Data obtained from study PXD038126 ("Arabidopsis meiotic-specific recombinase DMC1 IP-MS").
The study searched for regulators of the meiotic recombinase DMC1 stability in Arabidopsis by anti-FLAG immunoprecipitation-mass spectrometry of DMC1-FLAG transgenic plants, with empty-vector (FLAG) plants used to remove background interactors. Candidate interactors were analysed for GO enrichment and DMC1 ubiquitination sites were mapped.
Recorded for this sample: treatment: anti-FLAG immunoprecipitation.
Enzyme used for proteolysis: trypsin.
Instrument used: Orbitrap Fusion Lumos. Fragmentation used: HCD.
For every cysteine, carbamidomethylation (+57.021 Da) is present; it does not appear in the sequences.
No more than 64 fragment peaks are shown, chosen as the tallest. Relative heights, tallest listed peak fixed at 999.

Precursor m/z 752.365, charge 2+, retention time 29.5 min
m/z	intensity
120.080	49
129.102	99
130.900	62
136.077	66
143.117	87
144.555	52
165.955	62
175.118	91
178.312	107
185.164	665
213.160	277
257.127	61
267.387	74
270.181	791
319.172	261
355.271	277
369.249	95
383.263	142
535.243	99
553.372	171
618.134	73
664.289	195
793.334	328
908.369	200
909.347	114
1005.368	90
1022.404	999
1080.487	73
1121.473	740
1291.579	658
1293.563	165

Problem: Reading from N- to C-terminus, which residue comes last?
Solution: Arginine, i.e. R.

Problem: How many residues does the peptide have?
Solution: Residues: 14.

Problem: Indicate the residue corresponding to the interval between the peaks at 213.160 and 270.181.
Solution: A gap of 57.021 fits glycine (G), residue mass 57.021.

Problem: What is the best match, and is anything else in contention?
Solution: LVGLVNDEETDSGR (secure)

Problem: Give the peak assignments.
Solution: 175.118 y1+, 185.164 a2+, 213.160 b2+, 270.181 b3+, 319.172 y3+, 355.271 a4+, 369.249 int. VGLV, 383.263 b4+, 535.243 y5+, 664.289 y6+, 793.334 y7+, 908.369 y8+, 1005.368 y9-NH3+, 1022.404 y9+, 1121.473 y10+, 1291.579 y12+

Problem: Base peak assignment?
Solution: That's y9+ at m/z 1022.404, in other words the last 9 residues (NDEETDSGR), charge 1+.

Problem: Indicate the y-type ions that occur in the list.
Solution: y1, y3, y5, y6, y7, y8, y9, y10 and y12.